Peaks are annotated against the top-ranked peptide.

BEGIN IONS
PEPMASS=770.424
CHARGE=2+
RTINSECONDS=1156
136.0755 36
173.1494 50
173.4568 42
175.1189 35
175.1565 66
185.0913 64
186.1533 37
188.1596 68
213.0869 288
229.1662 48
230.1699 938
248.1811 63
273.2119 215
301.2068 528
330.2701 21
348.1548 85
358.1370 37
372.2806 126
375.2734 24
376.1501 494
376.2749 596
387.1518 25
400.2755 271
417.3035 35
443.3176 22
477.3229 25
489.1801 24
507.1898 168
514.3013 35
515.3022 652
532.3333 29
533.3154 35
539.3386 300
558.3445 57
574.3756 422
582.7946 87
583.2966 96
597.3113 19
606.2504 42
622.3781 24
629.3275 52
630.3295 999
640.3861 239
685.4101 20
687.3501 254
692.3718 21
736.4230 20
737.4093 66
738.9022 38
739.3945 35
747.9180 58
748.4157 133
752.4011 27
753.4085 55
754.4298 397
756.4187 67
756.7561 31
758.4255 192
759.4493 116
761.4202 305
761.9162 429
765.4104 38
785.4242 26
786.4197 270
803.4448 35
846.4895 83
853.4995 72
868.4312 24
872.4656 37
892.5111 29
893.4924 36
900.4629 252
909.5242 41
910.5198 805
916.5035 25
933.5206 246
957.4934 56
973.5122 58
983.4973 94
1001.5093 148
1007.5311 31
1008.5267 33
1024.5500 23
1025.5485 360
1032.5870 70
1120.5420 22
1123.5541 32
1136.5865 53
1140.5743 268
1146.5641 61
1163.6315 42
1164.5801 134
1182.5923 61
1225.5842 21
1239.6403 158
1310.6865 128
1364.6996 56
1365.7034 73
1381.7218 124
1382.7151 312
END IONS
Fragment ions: 376.27 (y(1)), 539.34 (y(2)), 640.39 (y(3)), 754.43 (y(4)), 853.50 (y(5)), 910.52 (y(6)), 1025.55 (y(7)), 1140.57 (y(8)), 1239.64 (y(9)), 301.21 (b(1)), 400.28 (b(2)), 515.30 (b(3)), 630.33 (b(4)), 687.35 (b(5)), 786.42 (b(6)), 900.46 (b(7)), 1001.51 (b(8)), 1164.58 (b(9)), 622.38 (y(3)-H2O), 736.42 (y(4)-H2O), 737.41 (y(4)-NH3), 892.51 (y(6)-H2O), 893.49 (y(6)-NH3), 1007.53 (y(7)-H2O), 1008.53 (y(7)-NH3), 1123.55 (y(8)-NH3), 983.50 (b(8)-H2O), 1146.56 (b(9)-H2O), 273.21 (a(1)), 372.28 (a(2)), 758.43 (a(6)), 872.47 (a(7)), 973.51 (a(8)), 761.42 (prec-H2O++), 761.92 (prec-NH3++), 387.15 (int VDDG), 136.08 (immonium Y), 230.17 (intact tag)
Proposed peptides:
#1 [+229.1629]-AVDDGVNTYK[+229.1629] | 99%
PTMs: a TMT 6/10/11-plex tag on the N-terminus and a TMT 6/10/11-plex tag on K10
Share of listed intensity explained: 67%
Backbone bonds with an ion: 9 of 9
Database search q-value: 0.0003
Order taken from the database: none

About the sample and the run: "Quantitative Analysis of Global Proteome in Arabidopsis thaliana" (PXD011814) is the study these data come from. This sample is of Arabidopsis thaliana origin. The sample: material: seedling. The sample was digested using trypsin. Acquisition: HCD on Q Exactive.